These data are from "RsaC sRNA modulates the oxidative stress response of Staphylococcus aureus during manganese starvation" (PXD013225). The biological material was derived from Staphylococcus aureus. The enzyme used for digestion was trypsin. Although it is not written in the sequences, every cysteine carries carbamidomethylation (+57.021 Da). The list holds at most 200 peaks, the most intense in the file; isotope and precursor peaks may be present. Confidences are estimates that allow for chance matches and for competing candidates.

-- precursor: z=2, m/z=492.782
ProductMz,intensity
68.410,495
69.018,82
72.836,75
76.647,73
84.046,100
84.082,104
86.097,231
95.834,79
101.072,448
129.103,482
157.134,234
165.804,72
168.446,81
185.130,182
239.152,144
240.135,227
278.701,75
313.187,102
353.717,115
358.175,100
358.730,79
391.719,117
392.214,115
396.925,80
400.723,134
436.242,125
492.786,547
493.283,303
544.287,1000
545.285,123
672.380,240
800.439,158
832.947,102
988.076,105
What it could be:
- LAQKPQGSR (99%)
Mods: none; Theoretical neutral mass: 983.5512 Da; Explained intensity: 62%; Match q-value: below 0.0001; Order taken from the database: P5-R9
Fragment annotation:
| m/z | ion |
|---|---|
| 544.287 | y5 |
| 672.380 | y6 |
| 800.439 | y7 |
| 400.723 | y7 2+ |
| 436.242 | y8 2+ |
| 185.130 | b2 |
| 313.187 | b3 |
| 391.719 | y7-H2O 2+ |
| 392.214 | y7-NH3 2+ |
| 157.134 | a2 |
| 492.786 | parent 2+ |
| 84.046 | imm. Q-NH3 |
| 84.082 | imm. K-NH3 |
| 86.097 | imm. L/I |
| 101.072 | imm. Q |
| 493.283 | parent 2+ isotope |